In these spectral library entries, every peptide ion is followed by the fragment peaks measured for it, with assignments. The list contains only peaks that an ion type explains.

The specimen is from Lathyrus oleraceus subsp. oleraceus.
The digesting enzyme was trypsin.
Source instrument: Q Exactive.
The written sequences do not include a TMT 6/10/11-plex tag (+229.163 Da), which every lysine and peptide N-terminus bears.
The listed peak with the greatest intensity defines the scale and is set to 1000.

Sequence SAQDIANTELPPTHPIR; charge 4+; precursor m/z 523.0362
• {175.120, 117} y1
• {216.099, 51} NT internal
• {230.170, 273} whole tag
• {317.202, 82} b1
• {368.229, 57} y3-NH3
• {385.255, 185} y3
• {388.239, 181} b2
• {433.219, 55} PPTH internal
• {516.298, 170} b3
• {623.363, 66} y5
• {631.324, 1000} b4
• {720.414, 386} y6
• {727.383, 85} b5-NH3
• {744.407, 70} b5
• {800.444, 44} y7-NH3
• {815.447, 51} b6
• {817.467, 680} y7
• {930.549, 55} y8
Conf.: very strong

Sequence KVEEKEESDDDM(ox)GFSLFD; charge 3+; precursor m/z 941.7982
• {120.081, 775} Imm-F
• {230.170, 250} whole tag
• {281.113, 161} y2
• {559.436, 52} a1
• {587.429, 82} b1
• {686.497, 60} b2
• {815.541, 73} b3
• {944.579, 75} b4
• {1301.839, 49} b5
• {1402.894, 44} a6
• {1430.880, 117} b6
• {1559.924, 139} b7
• {1761.986, 536} b9
• {1974.026, 135} b11-H2O
• {1992.037, 1000} b11
• {2075.074, 231} b12-CH4SO
• {2132.094, 340} b13-CH4SO
• {2139.072, 88} b12
• {2196.096, 188} b13
Conf.: very strong